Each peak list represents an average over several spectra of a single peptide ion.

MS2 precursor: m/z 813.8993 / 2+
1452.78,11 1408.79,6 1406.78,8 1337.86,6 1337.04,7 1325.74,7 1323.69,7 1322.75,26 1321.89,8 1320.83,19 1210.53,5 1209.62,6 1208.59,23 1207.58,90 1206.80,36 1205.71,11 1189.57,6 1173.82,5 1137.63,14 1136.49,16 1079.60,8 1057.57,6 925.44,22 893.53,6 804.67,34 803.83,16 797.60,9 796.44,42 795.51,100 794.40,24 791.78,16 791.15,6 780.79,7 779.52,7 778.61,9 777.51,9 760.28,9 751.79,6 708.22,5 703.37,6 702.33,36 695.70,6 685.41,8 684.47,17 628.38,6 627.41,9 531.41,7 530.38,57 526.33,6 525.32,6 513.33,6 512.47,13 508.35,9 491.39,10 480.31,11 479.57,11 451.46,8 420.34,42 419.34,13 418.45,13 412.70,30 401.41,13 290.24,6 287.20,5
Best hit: (itraq8)-DAGFDDVIAEDR [near certain]
PTMs: an iTRAQ 8-plex tag on the N-terminus
Molecular formula: C62[13C]7H107N18[15N]O26
Monoisotopic mass: 1625.7840 Da
Matched intensity: 38%
Bonds covered: 7 of 11
From protein: Phosphoethanolamine N-methyltransferase 2 (NMT2, Q944H0)
Order taken from the database: F4-D6, V7-A9
Fragment ions: y11 = 1207.58 | b3-H2O = 530.38 | b1 = 420.34 | y6 = 702.33 | prec-H2O++ = 804.67 | b6 = 925.44 | y6-H2O = 684.47 | y10 = 1136.49 | y3 = 419.34 | b11 = 1452.78 | b2 = 491.39 | y9 = 1079.60 | y6-H2O 13C = 685.41 | b3-H2O 13C = 531.41 | y2 = 290.24 | y11-H2O = 1189.57 | y6 13C = 703.37

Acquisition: The biological source of the sample is Arabidopsis thaliana. MS2 fragmentation method: CID. Fragments were measured at unit resolution, so match them within 0.5 m/z.